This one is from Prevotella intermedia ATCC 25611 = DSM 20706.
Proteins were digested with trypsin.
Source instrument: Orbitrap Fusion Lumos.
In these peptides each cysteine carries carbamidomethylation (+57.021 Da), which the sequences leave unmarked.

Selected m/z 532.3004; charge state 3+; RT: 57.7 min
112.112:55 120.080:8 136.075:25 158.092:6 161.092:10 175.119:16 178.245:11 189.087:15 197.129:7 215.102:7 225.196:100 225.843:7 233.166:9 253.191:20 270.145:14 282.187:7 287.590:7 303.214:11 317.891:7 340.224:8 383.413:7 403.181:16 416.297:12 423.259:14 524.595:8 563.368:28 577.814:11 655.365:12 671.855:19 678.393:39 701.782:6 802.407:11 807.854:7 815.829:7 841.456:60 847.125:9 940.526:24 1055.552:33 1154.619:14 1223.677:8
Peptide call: [Delta:H(2)C(2)]-LISTVDVYDFLKR (85%); alternatively none of these (15%)
Monoisotopic mass: 1593.8766 Da
Precursor mass error: +1.7 ppm
Explained intensity: 82%
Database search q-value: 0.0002
Precursor neutral mass: 1593.879 Da
Marked peaks:
- a1, 112.112
- immonium F, 120.080
- immonium Y, 136.075
- y1-NH3, 158.092
- int(ST-CO), 161.092
- y1, 175.119
- int(ST), 189.087
- int(VD), 215.102
- a2, 225.196
- b2, 253.191
- y4^2, 282.187
- y2, 303.214
- b3, 340.224
- int(STVD), 403.181
- y3, 416.297
- b4-H2O, 423.259
- y4, 563.368
- y9^2, 577.814
- b6, 655.365
- y11^2, 671.855
- y5, 678.393
- y6, 841.456
- y7, 940.526
- y8, 1055.552
- y9, 1154.619